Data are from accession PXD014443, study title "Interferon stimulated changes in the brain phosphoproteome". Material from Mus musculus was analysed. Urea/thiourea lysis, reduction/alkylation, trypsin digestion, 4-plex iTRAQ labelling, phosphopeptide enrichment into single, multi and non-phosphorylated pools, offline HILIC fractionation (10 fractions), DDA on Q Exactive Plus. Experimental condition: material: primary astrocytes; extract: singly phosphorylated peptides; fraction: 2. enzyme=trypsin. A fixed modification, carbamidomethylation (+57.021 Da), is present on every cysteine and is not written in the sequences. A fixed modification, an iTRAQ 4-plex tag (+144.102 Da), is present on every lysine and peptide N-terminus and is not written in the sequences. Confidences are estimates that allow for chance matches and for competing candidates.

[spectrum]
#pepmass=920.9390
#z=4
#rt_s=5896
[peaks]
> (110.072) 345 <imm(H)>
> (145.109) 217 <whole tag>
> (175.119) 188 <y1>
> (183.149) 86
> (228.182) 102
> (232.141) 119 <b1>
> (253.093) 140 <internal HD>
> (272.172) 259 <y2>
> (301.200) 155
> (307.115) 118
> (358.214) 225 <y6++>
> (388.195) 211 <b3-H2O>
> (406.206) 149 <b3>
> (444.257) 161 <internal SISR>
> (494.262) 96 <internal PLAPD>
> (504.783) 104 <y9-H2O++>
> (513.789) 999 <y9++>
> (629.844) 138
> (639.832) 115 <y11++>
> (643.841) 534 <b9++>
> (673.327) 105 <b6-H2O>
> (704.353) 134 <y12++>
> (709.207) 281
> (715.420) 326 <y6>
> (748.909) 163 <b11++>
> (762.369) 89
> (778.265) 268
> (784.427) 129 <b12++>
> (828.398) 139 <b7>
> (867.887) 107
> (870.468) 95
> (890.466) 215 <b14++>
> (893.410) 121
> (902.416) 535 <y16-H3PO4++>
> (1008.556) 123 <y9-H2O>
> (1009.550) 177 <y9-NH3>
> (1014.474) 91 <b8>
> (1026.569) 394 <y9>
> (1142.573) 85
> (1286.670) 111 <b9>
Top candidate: SSSPTSHWKPLAPDPS(ph)DDEHDPVDSISRPR
Conf.: good
Lower-ranked matches: none
Mods: phosphorylation on S16; Molecular formula: C149[13C]6H239N44[15N]2O56P; Matched intensity: 80%; Backbone bonds with an ion: 14 of 29; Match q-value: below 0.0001; Organism: Mus musculus; Order not shown by the fragments: P4-H7, P10-L11, P13-D14, P15-D18, H20-D21, P22-D24, S25-R28